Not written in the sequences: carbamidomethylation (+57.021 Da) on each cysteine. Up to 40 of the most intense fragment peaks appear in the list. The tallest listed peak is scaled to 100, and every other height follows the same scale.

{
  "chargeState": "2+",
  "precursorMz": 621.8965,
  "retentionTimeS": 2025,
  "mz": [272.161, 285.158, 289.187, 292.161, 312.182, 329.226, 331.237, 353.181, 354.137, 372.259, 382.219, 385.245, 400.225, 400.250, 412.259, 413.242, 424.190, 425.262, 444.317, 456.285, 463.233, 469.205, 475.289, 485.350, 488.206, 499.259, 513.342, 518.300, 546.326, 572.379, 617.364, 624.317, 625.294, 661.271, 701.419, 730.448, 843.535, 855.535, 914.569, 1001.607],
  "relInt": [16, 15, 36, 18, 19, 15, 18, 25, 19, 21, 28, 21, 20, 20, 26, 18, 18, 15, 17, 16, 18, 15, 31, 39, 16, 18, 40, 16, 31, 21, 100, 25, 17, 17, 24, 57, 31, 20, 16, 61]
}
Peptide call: KISALIAASVAAK - 99%
PTMs: none
Formula: C56H103N15O16
Mass error: +6.2 ppm
Intensity explained: 45%
Bonds covered: 9 of 12
Labelled peaks:
mz,ion
289.19,y3
475.29,y5
546.33,y6
617.36,y7
730.45,y8
843.54,y9
914.57,y10
1001.61,y11
513.34,b5
855.54,b9
272.16,y3-NH3
385.25,int ISAL

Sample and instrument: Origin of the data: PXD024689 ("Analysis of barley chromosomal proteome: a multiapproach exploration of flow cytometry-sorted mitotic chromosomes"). This one is from Hordeum vulgare. The sample: strain: Morex. Peptides were produced with trypsin as the protease. Spectra from maXis.